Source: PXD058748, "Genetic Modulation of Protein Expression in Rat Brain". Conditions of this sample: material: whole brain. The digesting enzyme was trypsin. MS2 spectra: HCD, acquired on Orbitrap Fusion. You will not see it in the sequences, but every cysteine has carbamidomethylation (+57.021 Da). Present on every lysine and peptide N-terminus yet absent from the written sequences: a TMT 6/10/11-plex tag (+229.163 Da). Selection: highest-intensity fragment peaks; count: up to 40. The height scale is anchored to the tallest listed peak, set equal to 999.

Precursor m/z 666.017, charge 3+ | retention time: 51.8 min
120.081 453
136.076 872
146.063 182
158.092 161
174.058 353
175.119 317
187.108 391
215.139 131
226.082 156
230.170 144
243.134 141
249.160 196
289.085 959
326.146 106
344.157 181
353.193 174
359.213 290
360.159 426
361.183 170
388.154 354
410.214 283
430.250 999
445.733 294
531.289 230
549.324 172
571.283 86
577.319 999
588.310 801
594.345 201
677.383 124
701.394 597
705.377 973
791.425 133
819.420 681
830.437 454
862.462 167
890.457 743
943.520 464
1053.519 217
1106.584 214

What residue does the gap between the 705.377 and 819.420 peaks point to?
Observed difference: 114.043. Matching residue: asparagine (N). Residue mass: 114.043.

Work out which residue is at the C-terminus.
Residue: arginine (R).

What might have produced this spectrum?
  EAFQNAYLELGGLGER (99%)

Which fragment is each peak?
y1 = 175.119, y3 = 361.183, y5 = 531.289, y6 = 588.310, y7 = 701.394, y8 = 830.437, y9 = 943.520, y10 = 1106.584, b1 = 359.213, b2 = 430.250, b3 = 577.319, b4 = 705.377, b5 = 819.420, b6 = 890.457, b7 = 1053.519, y1-NH3 = 158.092, y3-NH3 = 344.157, y6-NH3 = 571.283, a3 = 549.324, a4 = 677.383, a5 = 791.425, a6 = 862.462, int. LE-CO = 215.139, int. LE = 243.134, imm(F) = 120.081, imm(Y) = 136.076, tag ion = 230.170

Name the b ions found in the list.
b1, b2, b3, b4, b5, b6 and b7.